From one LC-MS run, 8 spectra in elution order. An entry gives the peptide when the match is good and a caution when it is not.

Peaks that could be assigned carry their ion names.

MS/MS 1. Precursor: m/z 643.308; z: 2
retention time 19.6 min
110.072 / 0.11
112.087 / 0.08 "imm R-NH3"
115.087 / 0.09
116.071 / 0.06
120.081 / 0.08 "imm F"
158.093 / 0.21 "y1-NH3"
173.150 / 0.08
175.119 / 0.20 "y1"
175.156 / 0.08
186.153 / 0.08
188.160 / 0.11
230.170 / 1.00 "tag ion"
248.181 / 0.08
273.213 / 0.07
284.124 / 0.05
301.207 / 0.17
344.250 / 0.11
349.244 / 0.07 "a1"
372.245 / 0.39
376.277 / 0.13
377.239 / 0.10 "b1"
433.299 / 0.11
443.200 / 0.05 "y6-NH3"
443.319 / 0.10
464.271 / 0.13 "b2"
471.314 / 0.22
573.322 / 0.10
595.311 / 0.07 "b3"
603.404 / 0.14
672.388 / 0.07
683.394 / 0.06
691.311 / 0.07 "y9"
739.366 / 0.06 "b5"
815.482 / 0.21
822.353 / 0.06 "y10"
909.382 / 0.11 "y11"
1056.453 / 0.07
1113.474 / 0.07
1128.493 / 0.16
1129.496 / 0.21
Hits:
1) (+229.16)-FSMSGSGGGGGR - 90%
Calculated mass: 1284.6084 Da
Probably co-isolated: (+229.16)-AAVPDAVGK(+229.16) [z=2] - 372.25 [b2], 376.28 [y1], 433.30 [y2], 471.31 [b3], 603.40 [y4], 683.39 [b5], 815.48 [y6]

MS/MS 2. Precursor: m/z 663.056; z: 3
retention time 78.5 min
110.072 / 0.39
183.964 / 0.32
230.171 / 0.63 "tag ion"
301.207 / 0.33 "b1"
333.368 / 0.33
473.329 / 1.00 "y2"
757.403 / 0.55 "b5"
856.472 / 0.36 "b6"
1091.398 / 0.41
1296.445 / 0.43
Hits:
1) (+229.16)-AVNQDVVAVELFPK(+229.16) - 90%
Calculated mass: 1986.1556 Da

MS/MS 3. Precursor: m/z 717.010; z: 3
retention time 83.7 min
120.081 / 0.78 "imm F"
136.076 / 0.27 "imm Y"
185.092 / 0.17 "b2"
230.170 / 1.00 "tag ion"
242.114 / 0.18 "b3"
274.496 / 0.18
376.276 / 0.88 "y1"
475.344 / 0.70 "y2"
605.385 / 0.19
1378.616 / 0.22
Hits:
1) (+42.01)-AAGGSGEDAFQTFYTEVK(+229.16) - 60%

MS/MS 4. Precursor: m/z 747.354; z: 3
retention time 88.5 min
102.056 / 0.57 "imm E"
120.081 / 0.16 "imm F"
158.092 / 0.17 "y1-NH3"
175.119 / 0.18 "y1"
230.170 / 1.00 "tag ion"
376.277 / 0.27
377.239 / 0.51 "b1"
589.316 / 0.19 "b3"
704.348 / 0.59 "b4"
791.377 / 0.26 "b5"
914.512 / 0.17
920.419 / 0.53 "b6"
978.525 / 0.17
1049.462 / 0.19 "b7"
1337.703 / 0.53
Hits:
1) (+229.16)-FPDDSEEVDAQLLEM(+15.99)TR - 90%
Calculated mass: 2239.0517 Da

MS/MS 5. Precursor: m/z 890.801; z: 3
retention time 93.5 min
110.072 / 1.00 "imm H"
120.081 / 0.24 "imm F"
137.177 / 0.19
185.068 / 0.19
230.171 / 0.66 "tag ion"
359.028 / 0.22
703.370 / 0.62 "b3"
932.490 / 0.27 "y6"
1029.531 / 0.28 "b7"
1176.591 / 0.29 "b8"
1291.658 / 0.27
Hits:
1) (+229.16)-YFYPSAAFIHQALSEPENK(+229.16) - 60%

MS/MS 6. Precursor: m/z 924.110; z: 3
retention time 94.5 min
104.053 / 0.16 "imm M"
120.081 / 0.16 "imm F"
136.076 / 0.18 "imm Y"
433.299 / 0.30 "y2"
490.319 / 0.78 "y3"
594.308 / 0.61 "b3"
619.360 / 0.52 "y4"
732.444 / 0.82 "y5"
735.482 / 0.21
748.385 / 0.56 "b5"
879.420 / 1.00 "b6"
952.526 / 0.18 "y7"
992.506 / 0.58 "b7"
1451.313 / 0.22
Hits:
1) (+229.16)-NSYPGMITDTMFC(+57.02)AGYLEGGK(+229.16) - 90%
Calculated mass: 2769.3218 Da

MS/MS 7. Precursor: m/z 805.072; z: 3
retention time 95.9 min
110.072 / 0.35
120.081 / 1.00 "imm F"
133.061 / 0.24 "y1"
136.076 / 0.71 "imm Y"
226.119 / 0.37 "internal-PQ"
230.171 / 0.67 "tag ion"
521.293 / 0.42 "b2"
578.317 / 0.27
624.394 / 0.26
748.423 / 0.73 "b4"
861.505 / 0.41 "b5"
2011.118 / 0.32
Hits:
1) (+229.16)-YQLNLPQYPGTEC(+57.02)VFQLN - 60%

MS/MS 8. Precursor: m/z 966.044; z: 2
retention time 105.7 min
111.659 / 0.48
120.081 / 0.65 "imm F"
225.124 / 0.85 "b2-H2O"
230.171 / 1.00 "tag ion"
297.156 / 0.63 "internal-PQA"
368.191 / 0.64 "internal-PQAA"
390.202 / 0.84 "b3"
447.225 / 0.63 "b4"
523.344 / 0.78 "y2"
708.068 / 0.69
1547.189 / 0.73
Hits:
1) (+42.01)-SIFGEVPQAAPVAVFK(+229.16) - 60%

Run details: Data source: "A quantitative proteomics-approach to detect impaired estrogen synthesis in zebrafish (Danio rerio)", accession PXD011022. The specimen is from Danio rerio. The sample: material: testis; time: 21 days exposure. Enzyme used for proteolysis: trypsin. Data acquired on Q Exactive.